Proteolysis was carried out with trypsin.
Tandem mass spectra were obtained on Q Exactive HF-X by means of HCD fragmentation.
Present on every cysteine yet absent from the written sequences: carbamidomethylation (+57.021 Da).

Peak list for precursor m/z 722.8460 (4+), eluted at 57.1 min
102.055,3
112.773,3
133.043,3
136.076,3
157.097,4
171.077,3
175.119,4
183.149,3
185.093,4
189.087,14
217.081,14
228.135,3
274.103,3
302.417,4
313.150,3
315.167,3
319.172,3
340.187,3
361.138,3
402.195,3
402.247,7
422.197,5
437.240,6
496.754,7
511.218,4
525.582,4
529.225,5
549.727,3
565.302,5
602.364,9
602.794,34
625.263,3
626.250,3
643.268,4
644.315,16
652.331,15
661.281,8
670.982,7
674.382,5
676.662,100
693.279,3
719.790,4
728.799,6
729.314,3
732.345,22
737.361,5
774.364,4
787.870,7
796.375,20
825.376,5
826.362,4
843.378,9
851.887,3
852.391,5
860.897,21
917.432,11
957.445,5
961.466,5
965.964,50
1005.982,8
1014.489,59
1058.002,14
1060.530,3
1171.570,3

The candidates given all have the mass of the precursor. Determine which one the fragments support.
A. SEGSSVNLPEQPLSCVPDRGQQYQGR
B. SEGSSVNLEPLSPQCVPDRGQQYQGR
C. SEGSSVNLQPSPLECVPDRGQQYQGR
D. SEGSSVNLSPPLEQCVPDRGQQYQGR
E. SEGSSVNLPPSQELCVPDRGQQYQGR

D, sequence SEGSSVNLSPPLEQCVPDRGQQYQGR.

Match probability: 99%
Assignments: 102.055 [immonium E], 133.043 [immonium C(cam)], 136.076 [immonium Y], 157.097 [internal SP-CO], 175.119 [y1+], 185.093 [internal SP], 189.087 [a2+], 217.081 [b2+], 228.135 [internal NL], 274.103 [b3+], 315.167 [internal NLS], 340.187 [internal PLE], 361.138 [b4+], 402.195 [y10+++], 437.240 [internal PPLE], 496.754 [y8++], 529.225 [b6-H2O+], 565.302 [internal PPLEQ], 602.794 [y10++], 643.268 [b7-H2O+], 644.315 [y16+++], 652.331 [y11++], 661.281 [b7+], 676.662 [y17+++], 732.345 [y12++], 774.364 [b8+], 787.870 [y13-NH3++], 796.375 [y13++], 843.378 [b9-H2O+], 851.887 [y14-H2O++], 852.391 [y14-NH3++], 860.897 [y14++], 917.432 [y15++], 957.445 [y16-NH3++], 965.964 [y16++], 1005.982 [y17-NH3++], 1014.489 [y17++], 1058.002 [y18++], 1171.570 [y20++]